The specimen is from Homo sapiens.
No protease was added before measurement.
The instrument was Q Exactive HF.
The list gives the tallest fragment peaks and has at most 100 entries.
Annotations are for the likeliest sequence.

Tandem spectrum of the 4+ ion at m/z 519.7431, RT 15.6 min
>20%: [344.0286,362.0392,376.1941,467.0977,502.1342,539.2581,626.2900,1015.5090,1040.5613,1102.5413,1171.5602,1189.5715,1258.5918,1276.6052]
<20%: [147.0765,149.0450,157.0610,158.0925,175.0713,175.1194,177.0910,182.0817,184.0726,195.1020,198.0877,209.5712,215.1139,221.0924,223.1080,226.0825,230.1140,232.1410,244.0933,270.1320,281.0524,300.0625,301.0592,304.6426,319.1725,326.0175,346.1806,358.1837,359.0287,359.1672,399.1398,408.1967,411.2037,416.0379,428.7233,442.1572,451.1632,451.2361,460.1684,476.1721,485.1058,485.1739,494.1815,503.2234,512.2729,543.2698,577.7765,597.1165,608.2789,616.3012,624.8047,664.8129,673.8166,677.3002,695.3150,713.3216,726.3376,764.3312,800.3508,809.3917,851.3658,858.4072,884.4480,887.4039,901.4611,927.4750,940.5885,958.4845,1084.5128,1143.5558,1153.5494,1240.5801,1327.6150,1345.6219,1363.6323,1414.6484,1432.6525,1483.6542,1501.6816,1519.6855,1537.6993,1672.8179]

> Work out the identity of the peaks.
147.0765,internal SS-CO
157.0610,internal SS-H2O
158.0925,y1-NH3+
175.0713,internal SS
175.1194,y1+
215.1139,y2-NH3+
221.0924,internal GY
232.1410,y2+
270.1320,y5++
304.6426,y6-H2O++
319.1725,y3+
358.1837,y4-H2O+
359.1672,y4-NH3+
376.1941,y4+
451.2361,b8++
539.2581,y5+
608.2789,y6-H2O+
626.2900,y6+
695.3150,y7-H2O+
713.3216,y7+
800.3508,y8+
901.4611,b8+
958.4845,b9+
1015.5090,b10+
1102.5413,b11+
1171.5602,b12-H2O+
1189.5715,b12+
1258.5918,b13-H2O+
1276.6052,b13+
1345.6219,b14-H2O+
1363.6323,b14+
1432.6525,b15-H2O+
1519.6855,b16-H2O+
1537.6993,b16+

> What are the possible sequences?
KPRNQGGYGGSSSSSSYGSGR
Estimated probability: 99%
Other candidates: none close

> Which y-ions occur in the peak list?
y1, y2, y3, y4, y5, y6, y7 and y8.

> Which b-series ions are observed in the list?
b8, b9, b10, b11, b12, b13, b14 and b16.